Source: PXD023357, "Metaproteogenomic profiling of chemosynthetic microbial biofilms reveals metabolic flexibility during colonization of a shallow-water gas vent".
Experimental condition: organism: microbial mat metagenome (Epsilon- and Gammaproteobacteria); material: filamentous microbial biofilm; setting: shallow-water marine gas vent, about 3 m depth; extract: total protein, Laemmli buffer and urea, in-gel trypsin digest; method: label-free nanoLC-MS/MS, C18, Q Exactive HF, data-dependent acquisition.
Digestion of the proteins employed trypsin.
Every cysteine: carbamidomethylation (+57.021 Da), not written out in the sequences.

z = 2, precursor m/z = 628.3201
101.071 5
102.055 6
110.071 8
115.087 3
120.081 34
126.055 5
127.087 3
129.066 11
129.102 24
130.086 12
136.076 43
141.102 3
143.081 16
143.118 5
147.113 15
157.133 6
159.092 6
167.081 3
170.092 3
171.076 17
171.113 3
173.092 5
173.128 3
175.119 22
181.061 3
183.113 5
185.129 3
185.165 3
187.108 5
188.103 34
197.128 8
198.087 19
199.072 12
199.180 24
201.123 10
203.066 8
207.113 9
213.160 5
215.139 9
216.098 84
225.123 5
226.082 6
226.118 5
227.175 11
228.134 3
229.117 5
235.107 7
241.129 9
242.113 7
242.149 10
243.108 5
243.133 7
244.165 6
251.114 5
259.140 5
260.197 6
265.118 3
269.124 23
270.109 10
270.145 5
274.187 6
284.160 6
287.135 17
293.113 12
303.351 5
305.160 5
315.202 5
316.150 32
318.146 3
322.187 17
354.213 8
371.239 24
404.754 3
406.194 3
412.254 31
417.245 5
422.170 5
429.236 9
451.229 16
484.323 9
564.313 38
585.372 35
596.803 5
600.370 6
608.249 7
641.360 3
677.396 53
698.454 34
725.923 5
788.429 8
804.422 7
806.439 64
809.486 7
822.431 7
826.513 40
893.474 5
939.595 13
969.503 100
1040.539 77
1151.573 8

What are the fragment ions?
102.06 = immonium E, 120.08 = immonium F, 136.08 = immonium Y, 173.09 = int(TA), 188.10 = a2, 198.09 = b2-18, 199.07 = b2-17, 199.18 = int(IL-28), 207.11 = int(AY-28), 215.14 = int(EI-28), 216.10 = b2, 225.12 = int(EI-18), 227.18 = int(IL), 235.11 = int(AY), 243.13 = int(EI), 259.14 = a3, 265.12 = int(YE-28), 269.12 = b3-18, 270.11 = b3-17, 287.14 = b3, 293.11 = int(YE), 305.16 = y2-17, 322.19 = y2, 406.19 = int(YEI), 451.23 = y3, 564.31 = y4, 677.40 = y5, 788.43 = y6-18, 806.44 = y6, 969.50 = y7, 1040.54 = y8

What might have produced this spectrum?
1. NTAYEILERF (confidence 99%)

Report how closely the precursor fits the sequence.
Calculated m/z 628.3195 implies an error of +1.0 ppm.

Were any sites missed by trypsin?
Missed sites: 1, after R9.